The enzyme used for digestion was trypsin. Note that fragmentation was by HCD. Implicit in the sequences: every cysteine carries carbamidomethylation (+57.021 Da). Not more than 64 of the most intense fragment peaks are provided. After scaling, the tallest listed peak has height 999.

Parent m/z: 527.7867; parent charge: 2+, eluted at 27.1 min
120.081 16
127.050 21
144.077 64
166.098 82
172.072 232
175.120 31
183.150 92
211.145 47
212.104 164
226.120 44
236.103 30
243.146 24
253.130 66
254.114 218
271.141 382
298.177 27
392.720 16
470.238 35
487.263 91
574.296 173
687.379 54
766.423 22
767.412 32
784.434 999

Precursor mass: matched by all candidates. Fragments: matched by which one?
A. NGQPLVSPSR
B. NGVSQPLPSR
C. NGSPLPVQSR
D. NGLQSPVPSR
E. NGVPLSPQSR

Best fit: E
Series b and y, matched ions: 2 for A, 5 for B, 2 for C, 2 for D and 8 for E.

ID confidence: 99%
Fragment assignments:
784.434  y7
271.141  b3
172.072  b2
254.114  b3-NH3
574.296  y5
183.150  int PL-CO
487.263  y4
253.130  b3-H2O
144.077  a2
687.379  y6
211.145  int PL
226.120  int PQ
470.238  y4-NH3
767.412  y7-NH3
175.120  y1
298.177  int PLS
243.146  a3
766.423  y7-H2O
392.720  y7^2